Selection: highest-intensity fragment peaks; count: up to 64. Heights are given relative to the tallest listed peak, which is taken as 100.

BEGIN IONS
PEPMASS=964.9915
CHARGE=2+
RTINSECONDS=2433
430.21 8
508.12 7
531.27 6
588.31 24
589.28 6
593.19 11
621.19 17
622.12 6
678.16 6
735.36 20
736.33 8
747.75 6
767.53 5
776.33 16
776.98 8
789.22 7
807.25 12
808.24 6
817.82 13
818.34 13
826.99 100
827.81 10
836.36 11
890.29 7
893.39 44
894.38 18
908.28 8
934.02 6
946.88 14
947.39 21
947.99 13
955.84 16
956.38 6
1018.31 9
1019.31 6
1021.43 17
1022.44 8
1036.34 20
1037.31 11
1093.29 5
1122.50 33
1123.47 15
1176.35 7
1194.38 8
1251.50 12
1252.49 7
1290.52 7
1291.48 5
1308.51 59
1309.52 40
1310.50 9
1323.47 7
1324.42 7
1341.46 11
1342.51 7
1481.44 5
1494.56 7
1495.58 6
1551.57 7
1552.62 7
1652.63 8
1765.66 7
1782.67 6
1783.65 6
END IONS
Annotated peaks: y4 = 430.21, y5 = 531.27, y6 = 588.31, y7 = 735.36, y8 = 836.36, y9 = 893.39, y10 = 1021.43, y11 = 1122.50, y12 = 1251.50, y13 = 1308.51, y14 = 1494.56, y14(2+) = 747.75, y15 = 1551.57, y15(2+) = 776.33, y16(2+) = 826.99, b5 = 621.19, b6 = 678.16, b7 = 807.25, b8 = 908.28, b9 = 1036.34, b10 = 1093.29, b11 = 1194.38, b12 = 1341.46, b17 = 1782.67, y8-18 = 818.34, y13-18 = 1290.52, y16-18(2+) = 817.82, b7-18 = 789.22, b8-18 = 890.29, b9-18 = 1018.31, b11-18 = 1176.35, b12-18 = 1323.47, b12-17 = 1324.42, b14-18 = 1481.44, a5 = 593.19, y16 or b16-17 = 1652.63, p-18(2+) = 955.84, y6 M+1 = 589.28, b5 M+1 = 622.12, y7 M+1 = 736.33, b7 M+1 = 808.24, y9 M+1 = 894.38, y10 M+1 = 1022.44, b9 M+1 = 1037.31, y11 M+1 = 1123.47, y12 M+1 = 1252.49, y13 M+1 = 1309.52, b12 M+1 = 1342.51, y14 M+1 = 1495.58, y15 M+1 = 1552.62, b17 M+1 = 1783.65
Candidate: YITGWGETQGTFGTGLLK
Certainty: near certain, 99%
Mods: none; Chemical formula: C89H133N21O27; Monoisotopic mass: 1927.9680 Da; Error: +0.2 ppm; Explained intensity: 86%; Backbone bonds with an ion: 14 of 17; Protein match: Apolipoprotein(a) (LPA, P08519); Species: Homo sapiens

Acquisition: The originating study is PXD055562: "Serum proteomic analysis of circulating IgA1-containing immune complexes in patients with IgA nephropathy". The sample was sourced from Homo sapiens. The peptides result from digestion with trypsin. Instrument | LTQ Orbitrap Velos. Fragment m/z values are accurate only to about 0.5.